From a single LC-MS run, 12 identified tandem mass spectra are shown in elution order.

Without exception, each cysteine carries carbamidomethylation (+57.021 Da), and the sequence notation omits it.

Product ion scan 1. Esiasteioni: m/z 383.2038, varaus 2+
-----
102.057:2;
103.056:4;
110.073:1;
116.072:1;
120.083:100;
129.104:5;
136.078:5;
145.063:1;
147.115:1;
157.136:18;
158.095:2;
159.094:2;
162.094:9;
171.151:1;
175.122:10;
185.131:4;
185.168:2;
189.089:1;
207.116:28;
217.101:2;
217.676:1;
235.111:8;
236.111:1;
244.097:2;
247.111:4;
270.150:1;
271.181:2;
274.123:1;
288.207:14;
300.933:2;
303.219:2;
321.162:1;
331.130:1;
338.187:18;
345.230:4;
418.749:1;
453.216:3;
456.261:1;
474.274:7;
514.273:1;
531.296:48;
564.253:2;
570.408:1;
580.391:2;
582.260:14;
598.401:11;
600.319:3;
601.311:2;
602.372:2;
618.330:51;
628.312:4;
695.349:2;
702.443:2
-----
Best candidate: FSGGEIR
P(correct): 99%
Theoretical neutral mass: 764.3817 Da
Precursor error: +14.8 ppm
Intensity explained: 68%
Order not shown by the fragments: G4-E5
Peaks accounted for:
mz,ion
102.057,imm E
120.083,imm F
145.063,int. SG
158.095,y1-NH3
175.122,y1
207.116,a2
217.101,b2-H2O
235.111,b2
244.097,int. GGE
271.181,y2-NH3
274.123,b3-H2O
288.207,y2
331.130,int. SGGE
456.261,y4-H2O
474.274,y4
514.273,y5-NH3
531.296,y5
600.319,y6-H2O
618.330,y6

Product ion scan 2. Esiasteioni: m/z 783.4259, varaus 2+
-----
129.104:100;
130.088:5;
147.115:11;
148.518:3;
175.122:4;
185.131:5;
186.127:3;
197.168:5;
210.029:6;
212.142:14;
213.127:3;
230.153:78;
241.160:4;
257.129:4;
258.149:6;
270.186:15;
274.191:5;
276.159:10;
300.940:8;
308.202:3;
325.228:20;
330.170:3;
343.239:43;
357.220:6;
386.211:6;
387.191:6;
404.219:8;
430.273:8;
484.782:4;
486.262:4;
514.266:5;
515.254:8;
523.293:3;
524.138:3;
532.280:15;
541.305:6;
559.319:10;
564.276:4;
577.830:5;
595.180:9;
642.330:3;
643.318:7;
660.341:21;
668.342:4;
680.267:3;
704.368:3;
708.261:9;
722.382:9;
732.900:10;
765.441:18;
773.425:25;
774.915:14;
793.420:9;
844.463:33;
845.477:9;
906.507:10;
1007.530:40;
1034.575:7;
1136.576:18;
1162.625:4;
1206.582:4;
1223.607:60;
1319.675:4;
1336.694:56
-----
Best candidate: TKLSEYALQQQEK
P(correct): 99%
Theoretical neutral mass: 1564.8097 Da
Precursor error: +17.6 ppm
Intensity explained: 84%
Order not shown by the fragments: none
Peaks accounted for:
mz,ion
129.104,y1-H2O
130.088,y1-NH3
147.115,y1
185.131,int. AL
212.142,b2-H2O
213.127,b2-NH3
230.153,b2
257.129,int. QQ
258.149,y2-H2O
276.159,y2
325.228,b3-H2O
330.170,int. LSE
343.239,b3
386.211,y3-H2O
387.191,y3-NH3
404.219,y3
430.273,b4
514.266,y4-H2O
515.254,y4-NH3
532.280,y4
541.305,b5-H2O
559.319,b5
642.330,y5-H2O
643.318,y5-NH3
660.341,y5
704.368,b6-H2O
722.382,b6
732.900,y12^2
773.425,y6
774.915,p-NH3^2
793.420,b7
844.463,y7
906.507,b8
1007.530,y8
1034.575,b9
1136.576,y9
1162.625,b10
1206.582,y10-NH3
1223.607,y10
1319.675,y11-NH3
1336.694,y11

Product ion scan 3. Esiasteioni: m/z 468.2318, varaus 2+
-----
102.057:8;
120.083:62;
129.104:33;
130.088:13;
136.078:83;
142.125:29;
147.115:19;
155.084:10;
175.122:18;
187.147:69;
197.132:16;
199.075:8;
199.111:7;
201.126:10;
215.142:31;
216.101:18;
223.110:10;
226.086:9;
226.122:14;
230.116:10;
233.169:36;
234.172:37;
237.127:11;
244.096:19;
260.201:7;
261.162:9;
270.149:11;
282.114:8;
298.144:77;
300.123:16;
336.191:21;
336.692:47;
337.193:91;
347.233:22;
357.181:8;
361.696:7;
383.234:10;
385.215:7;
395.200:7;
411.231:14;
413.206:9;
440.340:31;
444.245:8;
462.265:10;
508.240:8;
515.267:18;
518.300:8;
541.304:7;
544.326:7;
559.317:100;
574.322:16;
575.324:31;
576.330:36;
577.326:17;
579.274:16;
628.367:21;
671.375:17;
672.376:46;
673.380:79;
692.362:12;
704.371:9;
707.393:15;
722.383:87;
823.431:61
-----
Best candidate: NELAWM(ox)R
P(correct): 90%
Theoretical neutral mass: 934.4331 Da
Precursor error: +17.0 ppm
Intensity explained: 8%
Order not shown by the fragments: N1-E2, W5-M6
Peaks accounted for:
mz,ion
102.057,imm E
175.122,y1
216.101,a2
226.086,b2-H2O
244.096,b2
357.181,b3
508.240,y3
579.274,y4
628.367,y5-CH4SO
692.362,y5
Apparently also in the isolation window: ITYPDSIK (2+, m/z 468.76): y1 147.115, b2 215.142, y2 260.201, y3 347.233, y4 462.265, y5 559.317, y6 722.383, y7 823.431

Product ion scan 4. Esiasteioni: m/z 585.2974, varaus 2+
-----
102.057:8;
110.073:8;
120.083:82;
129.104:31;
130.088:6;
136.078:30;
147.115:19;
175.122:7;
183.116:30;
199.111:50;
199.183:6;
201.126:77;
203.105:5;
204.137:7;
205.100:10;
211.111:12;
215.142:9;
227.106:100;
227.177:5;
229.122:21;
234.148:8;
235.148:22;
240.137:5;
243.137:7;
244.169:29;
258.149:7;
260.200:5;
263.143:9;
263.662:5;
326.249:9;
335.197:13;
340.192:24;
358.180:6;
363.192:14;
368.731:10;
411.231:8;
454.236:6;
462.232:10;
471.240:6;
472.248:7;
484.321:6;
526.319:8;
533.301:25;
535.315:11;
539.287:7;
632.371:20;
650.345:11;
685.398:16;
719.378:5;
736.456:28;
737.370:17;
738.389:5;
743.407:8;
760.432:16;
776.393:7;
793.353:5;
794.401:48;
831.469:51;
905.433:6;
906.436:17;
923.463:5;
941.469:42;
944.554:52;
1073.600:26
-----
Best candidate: EVFGSDSLTSK
P(correct): 99%
Theoretical neutral mass: 1168.5612 Da
Precursor error: +16.3 ppm
Intensity explained: 36%
Order not shown by the fragments: E1-V2, G4-S5, S7-L8
Peaks accounted for:
mz,ion
102.057,a1
120.083,imm F
129.104,y1-H2O
130.088,y1-NH3
147.115,y1
201.126,a2
211.111,b2-H2O
229.122,b2
234.148,y2
335.197,y3
358.180,b3-H2O
462.232,y9-H2O^2
471.240,y9^2
535.315,y5
650.345,y6
776.393,y8-H2O
794.401,y8
923.463,y9-H2O
941.469,y9

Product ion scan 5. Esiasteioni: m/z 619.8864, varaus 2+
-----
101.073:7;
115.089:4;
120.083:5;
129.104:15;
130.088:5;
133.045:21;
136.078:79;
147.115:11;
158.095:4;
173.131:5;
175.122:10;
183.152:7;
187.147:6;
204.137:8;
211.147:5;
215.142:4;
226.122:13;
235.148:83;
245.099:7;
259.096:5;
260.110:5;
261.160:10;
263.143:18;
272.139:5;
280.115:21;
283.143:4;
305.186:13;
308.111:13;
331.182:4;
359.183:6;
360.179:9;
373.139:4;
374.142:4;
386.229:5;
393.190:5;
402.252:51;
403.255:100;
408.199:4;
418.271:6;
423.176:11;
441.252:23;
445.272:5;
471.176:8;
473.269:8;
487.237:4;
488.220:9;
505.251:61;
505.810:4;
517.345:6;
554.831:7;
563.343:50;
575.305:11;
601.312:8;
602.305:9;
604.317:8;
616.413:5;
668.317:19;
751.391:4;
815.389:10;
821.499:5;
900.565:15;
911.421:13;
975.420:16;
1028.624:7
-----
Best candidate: IPQGQVVVITGK
P(correct): 99%
Theoretical neutral mass: 1237.7394 Da
Precursor error: +15.2 ppm
Intensity explained: 19%
Order not shown by the fragments: G4-V6
Peaks accounted for:
mz,ion
101.073,imm Q
129.104,y1-H2O
130.088,y1-NH3
147.115,y1
183.152,a2
204.137,y2
211.147,b2
305.186,y3
418.271,y4
505.810,y10-H2O^2
517.345,y5
554.831,y11-NH3^2
563.343,y11^2
616.413,y6
821.499,b8
900.565,y9
1028.624,y10
Apparently also in the isolation window: YVCFYPM(ox)NK (2+, m/z 619.28): y2 261.160, b2 263.143, y3 408.199, b3 423.176, y4 505.251, y5 668.317, y6 815.389, y7 975.420

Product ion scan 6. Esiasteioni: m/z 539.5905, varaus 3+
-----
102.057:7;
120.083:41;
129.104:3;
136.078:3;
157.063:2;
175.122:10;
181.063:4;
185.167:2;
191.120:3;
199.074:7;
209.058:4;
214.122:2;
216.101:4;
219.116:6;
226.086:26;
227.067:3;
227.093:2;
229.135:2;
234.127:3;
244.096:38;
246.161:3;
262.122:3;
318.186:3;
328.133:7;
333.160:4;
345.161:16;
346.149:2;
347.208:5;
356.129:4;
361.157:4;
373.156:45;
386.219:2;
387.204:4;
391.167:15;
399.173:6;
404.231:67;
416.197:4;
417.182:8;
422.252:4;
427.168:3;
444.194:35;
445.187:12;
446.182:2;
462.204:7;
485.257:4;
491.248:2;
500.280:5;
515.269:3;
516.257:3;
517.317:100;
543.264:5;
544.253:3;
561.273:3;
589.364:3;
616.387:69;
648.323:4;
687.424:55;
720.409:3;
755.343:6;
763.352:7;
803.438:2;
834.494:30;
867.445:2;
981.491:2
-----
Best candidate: RPGEEEGVDYYFR
P(correct): 90%
Theoretical neutral mass: 1615.7267 Da
Precursor error: +14.2 ppm
Intensity explained: 11%
Order not shown by the fragments: R1-G7, Y11-F12
Peaks accounted for:
mz,ion
102.057,imm E
120.083,imm F
136.078,imm Y
175.122,y1
485.257,y3
648.323,y4
755.343,b7
763.352,y5
Apparently also in the isolation window: ENFAVIGTAR (2+, m/z 539.29): b2 244.096, y2 246.161, y3 347.208, b3 391.167, y4 404.231, b4 462.204, y5 517.317, b5 561.273, y6 616.387, y7 687.424, y8 834.494

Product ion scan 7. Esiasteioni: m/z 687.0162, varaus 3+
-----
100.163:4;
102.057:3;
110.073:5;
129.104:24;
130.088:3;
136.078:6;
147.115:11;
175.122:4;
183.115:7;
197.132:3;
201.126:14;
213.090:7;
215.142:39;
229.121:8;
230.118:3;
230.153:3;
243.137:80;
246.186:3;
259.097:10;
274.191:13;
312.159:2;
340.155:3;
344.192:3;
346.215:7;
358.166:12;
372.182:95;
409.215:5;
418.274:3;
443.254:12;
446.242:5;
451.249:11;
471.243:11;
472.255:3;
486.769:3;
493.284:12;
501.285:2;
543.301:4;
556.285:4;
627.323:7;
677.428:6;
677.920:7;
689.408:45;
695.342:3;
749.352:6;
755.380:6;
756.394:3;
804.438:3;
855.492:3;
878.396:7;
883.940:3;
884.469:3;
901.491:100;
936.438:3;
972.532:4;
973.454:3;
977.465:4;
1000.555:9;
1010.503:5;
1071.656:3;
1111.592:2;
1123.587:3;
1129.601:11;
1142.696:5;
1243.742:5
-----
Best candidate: IDDTIHPFAITM(ox)NQGDVR
P(correct): 90%
Theoretical neutral mass: 2057.9840 Da
Precursor error: +20.7 ppm
Intensity explained: 23%
Order not shown by the fragments: D3-H6, P7-A9, T11-Q14, G15-D16
Peaks accounted for:
mz,ion
110.073,imm H
175.122,y1
201.126,a2
229.121,b2
274.191,y2
372.182,y3-NH3
446.242,y4
556.285,y5-H2O
695.342,b6
936.438,y8
973.454,y17^2
1010.503,b9
1123.587,b10
Apparently also in the isolation window: IEEVPDPVFAQK (2+, m/z 686.37): y1 147.115, b2 243.137, y3 346.215, y4 493.284, y6 689.408, y7 804.438, y8 901.491, y9 1000.555, y10 1129.601

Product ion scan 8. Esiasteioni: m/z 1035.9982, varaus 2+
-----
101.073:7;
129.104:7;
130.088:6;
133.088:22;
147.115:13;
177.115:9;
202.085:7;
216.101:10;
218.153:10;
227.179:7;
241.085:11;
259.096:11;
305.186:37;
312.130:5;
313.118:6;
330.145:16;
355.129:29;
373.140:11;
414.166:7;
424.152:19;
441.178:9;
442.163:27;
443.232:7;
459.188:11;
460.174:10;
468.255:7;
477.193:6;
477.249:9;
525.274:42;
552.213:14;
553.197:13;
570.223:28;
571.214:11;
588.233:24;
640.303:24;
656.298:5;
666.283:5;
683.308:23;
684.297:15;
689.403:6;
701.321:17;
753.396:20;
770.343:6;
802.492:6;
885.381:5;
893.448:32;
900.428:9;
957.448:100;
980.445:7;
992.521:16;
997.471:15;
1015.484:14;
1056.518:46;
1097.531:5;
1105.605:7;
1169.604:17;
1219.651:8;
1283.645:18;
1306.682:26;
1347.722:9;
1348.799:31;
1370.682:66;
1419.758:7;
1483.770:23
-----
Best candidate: EENSQISNLVGM(ox)LDGYSAK
P(correct): 99%
Theoretical neutral mass: 2069.9576 Da
Precursor error: +11.7 ppm
Intensity explained: 78%
Order not shown by the fragments: M12-L13
Peaks accounted for:
mz,ion
101.073,imm Q
129.104,y1-H2O
130.088,y1-NH3
147.115,y1
202.085,int. NS
216.101,int. SQ
218.153,y2
241.085,b2-H2O
259.096,b2
305.186,y3
330.145,int. NSQ
355.129,b3-H2O
373.140,b3
442.163,b4-H2O
443.232,int. NSQI
459.188,int. ENSQ
460.174,b4
468.255,y4
525.274,y5
570.223,b5-H2O
571.214,b5-NH3
588.233,b5
640.303,y6
683.308,b6-H2O
684.297,b6-NH3
701.321,b6
770.343,b7-H2O
893.448,y9-CH4SO
900.428,y8
957.448,y9
992.521,y10-CH4SO
997.471,b9-H2O
1015.484,b9
1056.518,y10
1097.531,b10-NH3
1105.605,y11-CH4SO
1169.604,y11
1219.651,y12-CH4SO
1283.645,y12
1306.682,y13-CH4SO
1370.682,y13
1483.770,y14

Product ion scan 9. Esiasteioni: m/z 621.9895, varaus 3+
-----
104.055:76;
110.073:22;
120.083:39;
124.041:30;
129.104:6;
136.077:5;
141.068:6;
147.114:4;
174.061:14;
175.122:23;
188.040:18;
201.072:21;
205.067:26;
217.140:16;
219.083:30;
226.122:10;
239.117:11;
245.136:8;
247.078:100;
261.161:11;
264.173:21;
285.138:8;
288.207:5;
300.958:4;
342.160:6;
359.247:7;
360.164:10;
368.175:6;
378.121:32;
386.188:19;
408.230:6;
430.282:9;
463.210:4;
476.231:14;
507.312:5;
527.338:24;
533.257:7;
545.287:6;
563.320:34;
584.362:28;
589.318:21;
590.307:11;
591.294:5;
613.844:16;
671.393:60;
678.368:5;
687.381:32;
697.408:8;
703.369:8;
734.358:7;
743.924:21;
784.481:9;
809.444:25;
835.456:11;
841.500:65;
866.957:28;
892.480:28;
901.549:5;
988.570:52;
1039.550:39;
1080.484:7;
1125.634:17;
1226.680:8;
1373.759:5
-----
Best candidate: MDMIFTHFGISGPAALR
P(correct): 99%
Theoretical neutral mass: 1862.9171 Da
Precursor error: +15.8 ppm
Intensity explained: 73%
Order not shown by the fragments: none
Peaks accounted for:
mz,ion
104.055,imm M
110.073,imm H
120.083,imm F
175.122,y1
217.140,int. MI-CO
219.083,a2
226.122,int. GPA
239.117,int. TH
245.136,int. MI
247.078,b2
264.173,y5^2
285.138,int. HF
288.207,y2
342.160,int. HFG
359.247,y3
360.164,int. DMI
368.175,int. FTH-H2O
378.121,b3
386.188,int. FTH
430.282,y4
527.338,y5
533.257,int. FTHF
563.320,y11^2
584.362,y6
613.844,y12^2
671.393,y7
687.381,y13^2
743.924,y14^2
784.481,y8
809.444,y15^2
841.500,y9
866.957,y16^2
988.570,y10
1080.484,b9
1125.634,y11
1226.680,y12
1373.759,y13
Apparently also in the isolation window: GM(ox)FGFVIWDR (2+, m/z 622.31): b2 205.067, y3 476.231, y4 589.318, y6 835.456, y7 892.480, y8 1039.550

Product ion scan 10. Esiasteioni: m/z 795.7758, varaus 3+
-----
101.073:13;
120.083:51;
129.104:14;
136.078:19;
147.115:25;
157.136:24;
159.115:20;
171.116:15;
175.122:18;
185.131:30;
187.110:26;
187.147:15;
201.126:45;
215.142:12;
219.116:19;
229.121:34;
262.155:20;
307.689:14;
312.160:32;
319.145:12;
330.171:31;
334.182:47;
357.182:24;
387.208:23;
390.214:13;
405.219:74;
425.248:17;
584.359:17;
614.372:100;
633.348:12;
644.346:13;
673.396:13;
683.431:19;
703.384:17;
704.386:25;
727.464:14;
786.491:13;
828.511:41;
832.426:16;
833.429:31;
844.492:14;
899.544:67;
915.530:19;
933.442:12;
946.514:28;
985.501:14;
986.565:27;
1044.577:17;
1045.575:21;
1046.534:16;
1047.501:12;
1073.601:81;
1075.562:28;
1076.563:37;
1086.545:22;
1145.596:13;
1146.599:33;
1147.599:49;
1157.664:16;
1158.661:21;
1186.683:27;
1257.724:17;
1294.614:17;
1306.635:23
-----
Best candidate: VEQAYDVQLVNNLATLPGVVSR
P(correct): 90%
Theoretical neutral mass: 2384.2700 Da
Precursor error: +14.9 ppm
Intensity explained: 26%
Order not shown by the fragments: V1-E2, A4-Q8, N11-L13, T15-L16, P17-V20
Peaks accounted for:
mz,ion
101.073,imm Q
136.078,imm Y
175.122,y1
201.126,a2
229.121,b2
262.155,y2
307.689,y6^2
357.182,b3
614.372,y6
828.511,y8
899.544,y9
933.442,b8
1046.534,b9
1145.596,b10
Apparently also in the isolation window: SVFAISAEINELAVK (2+, m/z 795.94): y1 147.115, b2 187.110, b3 334.182, b4 405.219, y6 673.396, y8 915.530, y9 986.565, y10 1073.601, y11 1186.683, y12 1257.724

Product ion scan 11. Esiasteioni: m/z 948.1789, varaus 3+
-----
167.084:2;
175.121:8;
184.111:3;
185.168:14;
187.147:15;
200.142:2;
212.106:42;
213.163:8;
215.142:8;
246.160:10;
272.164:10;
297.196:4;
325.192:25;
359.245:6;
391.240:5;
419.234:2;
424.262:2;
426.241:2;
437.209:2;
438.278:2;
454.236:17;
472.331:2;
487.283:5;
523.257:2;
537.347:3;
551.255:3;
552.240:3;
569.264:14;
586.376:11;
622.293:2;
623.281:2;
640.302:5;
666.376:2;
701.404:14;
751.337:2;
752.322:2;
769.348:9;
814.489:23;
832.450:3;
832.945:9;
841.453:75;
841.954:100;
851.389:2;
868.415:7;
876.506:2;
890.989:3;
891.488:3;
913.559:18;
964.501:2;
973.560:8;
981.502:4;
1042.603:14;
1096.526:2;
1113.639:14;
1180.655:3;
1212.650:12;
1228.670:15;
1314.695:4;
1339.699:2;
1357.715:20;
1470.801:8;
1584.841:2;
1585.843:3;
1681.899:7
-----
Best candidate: TIGFPTANILTDHDLM(ox)LPPIGVYATR
P(correct): 90%
Theoretical neutral mass: 2841.4735 Da
Precursor error: +14.5 ppm
Intensity explained: 13%
Order not shown by the fragments: T1-I2, P5-L17, P19-T25
Peaks accounted for:
mz,ion
175.121,y1
187.147,a2
215.142,b2
272.164,b3
391.240,a4
419.234,b4
487.283,y9^2
876.506,y8
973.560,y9
1180.655,y22-CH4SO^2
1212.650,y22^2
1314.695,y24^2
Apparently also in the isolation window: IVPNIEDAEVLDNLLAR (2+, m/z 947.53): b2 213.163, y2 246.160, y3 359.245, b4 424.262, y4 472.331, b5 537.347, y5 586.376, y6 701.404, y7 814.489, y8 913.559, b9 981.502, y9 1042.603, y10 1113.639, y11 1228.670, y12 1357.715, y13 1470.801, y14 1584.841, y15 1681.899

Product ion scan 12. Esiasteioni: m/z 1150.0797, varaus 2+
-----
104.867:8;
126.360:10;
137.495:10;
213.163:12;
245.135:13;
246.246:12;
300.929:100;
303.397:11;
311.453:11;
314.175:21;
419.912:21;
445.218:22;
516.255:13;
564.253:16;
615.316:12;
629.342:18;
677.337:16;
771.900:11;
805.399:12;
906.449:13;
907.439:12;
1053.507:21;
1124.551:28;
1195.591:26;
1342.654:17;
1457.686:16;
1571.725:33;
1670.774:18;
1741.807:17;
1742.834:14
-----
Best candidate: MLAELAVNDFAAFTQLCDAAK
P(correct): 99%
Theoretical neutral mass: 2298.1024 Da
Precursor error: +18.4 ppm
Intensity explained: 54%
Order not shown by the fragments: M1-L2, A3-E4, C17-K21
Peaks accounted for:
mz,ion
245.135,b2
314.175,int. LAE
445.218,b4
564.253,y5
629.342,b6
677.337,y6
805.399,y7
906.449,y8
1053.507,y9
1124.551,y10
1195.591,y11
1342.654,y12
1457.686,y13
1571.725,y14
1670.774,y15
1741.807,y16

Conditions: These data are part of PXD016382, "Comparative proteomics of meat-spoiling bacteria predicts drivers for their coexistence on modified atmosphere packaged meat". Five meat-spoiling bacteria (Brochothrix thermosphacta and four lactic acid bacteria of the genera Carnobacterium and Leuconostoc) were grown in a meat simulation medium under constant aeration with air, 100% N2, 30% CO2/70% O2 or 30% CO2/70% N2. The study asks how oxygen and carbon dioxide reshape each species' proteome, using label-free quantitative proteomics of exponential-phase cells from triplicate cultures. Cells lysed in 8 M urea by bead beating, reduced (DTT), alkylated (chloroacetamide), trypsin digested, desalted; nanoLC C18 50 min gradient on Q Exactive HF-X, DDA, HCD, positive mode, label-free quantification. Sample conditions: material: bacterial cells; medium: meat simulation medium; time: exponential growth phase. Proteins were digested with trypsin. The fragmentation method was HCD, and the measurements were made on Q Exactive HF-X.